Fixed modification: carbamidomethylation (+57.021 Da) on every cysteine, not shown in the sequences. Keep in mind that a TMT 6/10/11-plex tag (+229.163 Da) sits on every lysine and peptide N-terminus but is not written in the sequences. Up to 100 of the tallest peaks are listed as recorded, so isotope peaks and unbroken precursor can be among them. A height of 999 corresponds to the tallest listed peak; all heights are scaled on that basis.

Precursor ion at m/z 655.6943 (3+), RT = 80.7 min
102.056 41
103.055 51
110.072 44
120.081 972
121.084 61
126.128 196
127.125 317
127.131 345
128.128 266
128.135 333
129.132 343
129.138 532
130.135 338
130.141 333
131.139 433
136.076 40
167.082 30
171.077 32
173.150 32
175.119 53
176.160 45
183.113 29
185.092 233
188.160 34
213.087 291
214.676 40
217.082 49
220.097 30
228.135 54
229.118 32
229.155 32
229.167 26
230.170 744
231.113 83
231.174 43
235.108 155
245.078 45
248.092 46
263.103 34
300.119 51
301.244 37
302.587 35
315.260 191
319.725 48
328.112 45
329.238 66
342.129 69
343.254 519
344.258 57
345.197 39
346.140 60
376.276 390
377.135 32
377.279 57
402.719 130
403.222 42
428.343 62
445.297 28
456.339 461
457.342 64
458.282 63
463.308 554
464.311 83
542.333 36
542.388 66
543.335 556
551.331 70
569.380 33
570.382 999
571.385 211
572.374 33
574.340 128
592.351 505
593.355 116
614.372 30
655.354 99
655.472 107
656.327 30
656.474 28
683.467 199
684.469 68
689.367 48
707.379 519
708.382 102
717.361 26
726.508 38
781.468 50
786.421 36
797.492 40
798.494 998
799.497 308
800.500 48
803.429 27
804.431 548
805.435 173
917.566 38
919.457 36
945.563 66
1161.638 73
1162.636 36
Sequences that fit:
- LINIDFTDPDESK (0.99)
Modifications: only the fixed ones
Elemental formula: C82[13C]8H143N17[15N]2O29
Calculated mass: 1964.0508 Da
Precursor error: +5.2 ppm
Intensity explained: 87%
Cleavages seen: 12 of 12
Protein's organism: Mus musculus
Peaks accounted for: b3 570.382 | b5 798.494 | Imm-F 120.081 | whole tag 230.170 | y2 463.308 | y5 804.431 | tag reporter 129.138 | b1 343.254 | y4 707.379 | y3 592.351 | b2 456.339 | tag reporter 131.139 | y1 376.276 | tag reporter 127.131 | tag reporter 129.132 | tag reporter 130.135 | tag reporter 130.141 | tag reporter 128.135 | tag reporter 127.125 | b5+i 799.497 | int(DP) 213.087 | tag reporter 128.128 | int(DP-28) 185.092 | b3+i 571.385 | b4 683.467 | tag reporter 126.128 | a1 315.260 | y5+i 805.435 | int(DF-28) 235.108 | y5(2+) 402.719 | y3-18 574.340 | y3+i 593.355 | a4 655.472 | y4+i 708.382 | y2+i 464.311 | b8 1161.638 | int(PDE) 342.129 | b4+i 684.469 | b6 945.563 | a3 542.388 | b2+i 457.342 | a2 428.343 | Imm-F+i 121.084 | b1+i 344.258 | y1+i 377.279 | int(IN) 228.135 | b5-17 781.468 | int(TD) 217.082 | y4-18 689.367 | b5+2i 800.500 | int(DPD) 328.112 | int(DE) 245.078 | whole tag+i 231.174 | y5(2+)+i 403.222 | Imm-E 102.056 | a6 917.566 | y6 919.457 | y5-18 786.421 | b8+i 1162.636 | int(DF) 263.103 | int(ID) 229.118 | a4+i 656.474 | y2-18 445.297

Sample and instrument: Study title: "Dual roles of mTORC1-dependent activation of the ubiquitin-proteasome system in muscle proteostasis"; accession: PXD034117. The analysed material came from Mus musculus. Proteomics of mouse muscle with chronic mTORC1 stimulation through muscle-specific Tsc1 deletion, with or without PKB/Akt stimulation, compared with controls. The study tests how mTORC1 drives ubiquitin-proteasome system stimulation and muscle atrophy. Experimental condition: material: skeletal muscle. Protease: trypsin. The measurements were made on Q Exactive HF.